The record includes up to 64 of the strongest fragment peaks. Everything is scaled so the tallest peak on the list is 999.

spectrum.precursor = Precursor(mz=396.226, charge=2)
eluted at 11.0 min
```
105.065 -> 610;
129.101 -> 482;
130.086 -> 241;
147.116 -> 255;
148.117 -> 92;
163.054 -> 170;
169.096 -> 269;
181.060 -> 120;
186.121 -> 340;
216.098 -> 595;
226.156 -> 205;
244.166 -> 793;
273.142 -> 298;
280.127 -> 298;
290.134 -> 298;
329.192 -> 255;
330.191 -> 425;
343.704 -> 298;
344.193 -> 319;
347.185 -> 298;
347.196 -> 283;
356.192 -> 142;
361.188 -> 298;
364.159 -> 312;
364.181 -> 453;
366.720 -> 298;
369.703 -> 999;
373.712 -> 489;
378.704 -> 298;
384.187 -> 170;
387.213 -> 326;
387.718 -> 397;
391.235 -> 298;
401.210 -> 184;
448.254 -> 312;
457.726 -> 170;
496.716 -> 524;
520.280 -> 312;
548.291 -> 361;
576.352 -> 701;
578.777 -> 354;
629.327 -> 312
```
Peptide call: KSQGFPK - 80%
Peak annotations: y(1)-H2O = 129.101, y(1)-NH3 = 130.086, y(2)-H2O = 226.156, y(2) = 244.166, b(3) = 344.193, b(4)-NH3 = 384.187, prec-H2O²⁺ = 387.213, prec-NH3²⁺ = 387.718, y(3) = 391.235, b(4) = 401.210, y(4) = 448.254, b(5) = 548.291

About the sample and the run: Taxon: Homo sapiens. Peptides were generated by digestion with trypsin. The experiment used HCD for fragmentation.